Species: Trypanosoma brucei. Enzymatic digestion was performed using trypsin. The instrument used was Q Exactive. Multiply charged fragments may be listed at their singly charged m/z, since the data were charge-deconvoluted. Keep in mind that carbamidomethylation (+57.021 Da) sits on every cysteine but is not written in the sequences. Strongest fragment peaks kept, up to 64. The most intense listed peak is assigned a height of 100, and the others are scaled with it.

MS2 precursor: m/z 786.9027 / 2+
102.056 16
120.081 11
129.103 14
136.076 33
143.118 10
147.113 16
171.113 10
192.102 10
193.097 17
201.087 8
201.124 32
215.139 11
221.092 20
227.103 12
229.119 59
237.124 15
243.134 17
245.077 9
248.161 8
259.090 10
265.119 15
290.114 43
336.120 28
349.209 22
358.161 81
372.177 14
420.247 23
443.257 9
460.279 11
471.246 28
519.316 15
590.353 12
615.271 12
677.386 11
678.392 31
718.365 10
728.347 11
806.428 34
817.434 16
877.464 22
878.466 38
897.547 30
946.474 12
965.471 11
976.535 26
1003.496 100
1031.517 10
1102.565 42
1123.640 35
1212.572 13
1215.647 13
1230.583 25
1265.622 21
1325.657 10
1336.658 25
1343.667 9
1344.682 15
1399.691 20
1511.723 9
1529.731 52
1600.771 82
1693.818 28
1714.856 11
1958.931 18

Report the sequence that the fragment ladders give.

With a charge of 2+, the precursor at m/z 786.9027 amounts to 1571.791 Da as a neutral molecule.

Here is the y series, read from the C-terminus and starting from water plus a proton (19.018):
y1 147.113: +128.095 = K
y? 460.279: +313.166 = residues left unassigned
y? 718.365: +258.086 = a gap consistent with E + E
y? 817.434: +99.069 = V
y? 946.474: +129.040 = E
y? 1003.496: +57.022 = G
y? 1102.565: +99.069 = V
y? 1215.647: +113.082 = L/I
y? 1344.682: +129.035 = E
Remainder from the last y ion to MH+: 228.12 = a gap (could be D + L/I, or E + V, in either order)

b series, read from the N-terminus, beginning at a proton (1.007):
b2 229.119: +228.112 = a gap (could be D + L/I, or E + V, or M + P, in either order)
b3 358.161: +129.042 = E
b4 471.246: +113.085 = L/I

Putting the steps together: [228.112 Da]ELVGEV[258.086 Da][313.166 Da]K. This is not a full sequence. I and L are not distinguished.

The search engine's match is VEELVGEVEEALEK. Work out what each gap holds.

228.112: VE, 228.111 by calculation
258.086: EE, 258.085 by calculation
313.166: ALE, 313.164 by calculation
The peptide's calculated mass is 1571.793 Da.

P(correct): 99%
Labelled peaks: y1 = 147.113, y4 = 460.279, y6 = 718.365, y7 = 817.434, y8 = 946.474, y9 = 1003.496, y10 = 1102.565, y11 = 1215.647, y12 = 1344.682, b2 = 229.119, b3 = 358.161, b4 = 471.246, y1-H2O = 129.103, a2 = 201.124, internal-EEL = 372.177, immonium E = 102.056